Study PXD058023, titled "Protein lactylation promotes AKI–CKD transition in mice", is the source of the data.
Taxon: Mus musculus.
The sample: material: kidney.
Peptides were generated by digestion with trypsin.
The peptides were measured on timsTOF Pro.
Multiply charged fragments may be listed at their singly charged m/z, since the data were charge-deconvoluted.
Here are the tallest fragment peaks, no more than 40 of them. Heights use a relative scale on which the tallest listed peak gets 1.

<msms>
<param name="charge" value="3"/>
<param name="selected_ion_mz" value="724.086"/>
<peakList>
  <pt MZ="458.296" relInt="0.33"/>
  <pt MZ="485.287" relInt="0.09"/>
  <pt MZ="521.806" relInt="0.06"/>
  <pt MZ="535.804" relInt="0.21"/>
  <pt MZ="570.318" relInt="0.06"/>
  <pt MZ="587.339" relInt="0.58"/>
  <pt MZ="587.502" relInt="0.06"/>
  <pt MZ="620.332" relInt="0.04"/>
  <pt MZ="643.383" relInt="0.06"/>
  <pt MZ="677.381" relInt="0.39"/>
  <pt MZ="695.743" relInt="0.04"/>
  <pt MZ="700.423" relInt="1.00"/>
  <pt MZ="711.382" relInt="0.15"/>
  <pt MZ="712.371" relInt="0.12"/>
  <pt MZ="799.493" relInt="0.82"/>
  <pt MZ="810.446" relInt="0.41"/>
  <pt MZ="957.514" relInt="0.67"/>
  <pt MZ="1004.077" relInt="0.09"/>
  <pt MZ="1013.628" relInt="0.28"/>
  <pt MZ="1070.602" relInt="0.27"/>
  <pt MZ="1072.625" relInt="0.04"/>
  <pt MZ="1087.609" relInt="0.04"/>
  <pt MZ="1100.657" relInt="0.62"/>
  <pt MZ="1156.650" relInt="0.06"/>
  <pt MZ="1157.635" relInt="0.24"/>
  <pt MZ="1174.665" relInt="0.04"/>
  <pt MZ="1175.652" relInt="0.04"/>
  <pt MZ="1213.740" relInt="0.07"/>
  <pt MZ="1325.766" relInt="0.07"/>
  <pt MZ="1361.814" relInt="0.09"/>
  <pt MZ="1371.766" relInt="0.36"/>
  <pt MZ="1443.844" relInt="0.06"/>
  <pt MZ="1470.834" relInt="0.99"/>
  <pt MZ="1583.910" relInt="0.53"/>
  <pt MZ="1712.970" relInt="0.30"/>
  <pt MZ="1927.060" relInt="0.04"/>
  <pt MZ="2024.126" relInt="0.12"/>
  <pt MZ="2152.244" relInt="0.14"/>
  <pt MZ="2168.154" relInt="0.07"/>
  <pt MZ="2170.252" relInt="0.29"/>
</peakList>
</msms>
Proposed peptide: RTQVPEVFLSK[+86.0368]VLEPTLK (prob. 0.90)
Share of listed intensity explained: 89%
Backbone bonds with an ion: 11 of 17
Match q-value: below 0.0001
Protein match: Vitamin D-binding protein (Gc, P21614)
Protein positions: 353-370
Order not fixed by the main ion series: R1-V4, P5-E6, P15-L17
Interpreted peaks: {"y4": 458.296, "y5": 587.339, "y6": 700.423, "y7": 799.493, "y8": 1013.628, "y9": 1100.657, "y10": 1213.740, "b4": 485.287, "b6": 711.382, "b7": 810.446, "b8": 957.514, "b9": 1070.602, "b9^2": 535.804, "b10": 1157.635, "b11": 1371.766, "b12": 1470.834, "b13": 1583.910, "b14": 1712.970, "b17": 2024.126, "y5-NH3": 570.318, "b11-H2O^2": 677.381, "b17-NH3^2": 1004.077, "precursor": 2170.252}